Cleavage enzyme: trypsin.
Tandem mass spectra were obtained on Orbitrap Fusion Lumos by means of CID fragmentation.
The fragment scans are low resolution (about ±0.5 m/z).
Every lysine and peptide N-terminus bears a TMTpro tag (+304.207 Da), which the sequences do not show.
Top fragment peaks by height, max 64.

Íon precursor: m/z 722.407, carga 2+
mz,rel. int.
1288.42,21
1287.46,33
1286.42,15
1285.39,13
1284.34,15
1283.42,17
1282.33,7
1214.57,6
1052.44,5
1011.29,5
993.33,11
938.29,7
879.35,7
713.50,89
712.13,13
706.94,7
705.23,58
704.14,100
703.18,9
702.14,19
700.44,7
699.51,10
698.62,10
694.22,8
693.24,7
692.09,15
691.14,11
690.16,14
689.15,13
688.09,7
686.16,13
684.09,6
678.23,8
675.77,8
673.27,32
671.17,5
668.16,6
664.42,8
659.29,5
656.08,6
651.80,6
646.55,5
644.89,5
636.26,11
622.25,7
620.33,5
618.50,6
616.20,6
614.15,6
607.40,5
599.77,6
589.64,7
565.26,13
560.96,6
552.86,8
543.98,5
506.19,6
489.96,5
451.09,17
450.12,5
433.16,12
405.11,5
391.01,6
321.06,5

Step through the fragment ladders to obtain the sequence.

Precursor m/z 722.407, charge 2+, neutral mass 1442.799 Da.

Reading from the C-terminal end, the y series starts at water plus a proton (19.018):
y1 451.09: +432.07 = K(+304.21)
y2 565.26: +114.17 = N
y3 636.26: +71.00 = A
y 938.29: +302.03 = a stretch that the mass alone does not identify
y 1052.44: +114.15 = N
From the final y ion to the full peptide (MH+): 391.37 = S with the terminal +304.21

b-ion series, N-terminus onward, starting at 1.007 (a proton):
b2 506.19: +505.18 = a gap consistent with N + S, after taking off the terminal +304.21
b3 620.33: +114.14 = N
b 879.35: +259.02 = a gap consistent with C + R, or M + Q
b 993.33: +113.98 = N
Beyond the last b ion, up to the whole peptide (MH+, less water): 432.47 = K(+304.21)

Joining the ladders at b 620.33 and y 636.26: 188.22 = a gap consistent with G + M, or S + T

These singly charged ions give only part of the sequence: SNN{188.22}ANK.

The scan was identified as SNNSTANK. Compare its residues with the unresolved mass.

188.22: ST, 188.080 by calculation
Its calculated mass is 1442.797 Da, and the precursor gives 1442.799.

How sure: firm, 99%
Identified fragments:
y1-H2O+ 433.16
y1+ 451.09
b2+ 506.19
y2+ 565.26
b3+ 620.33
y3+ 636.26
b4-H2O+ 689.15
b4-NH3+ 690.16
p-H2O++ 713.50
b6+ 879.35
y6+ 938.29
b7+ 993.33
y7+ 1052.44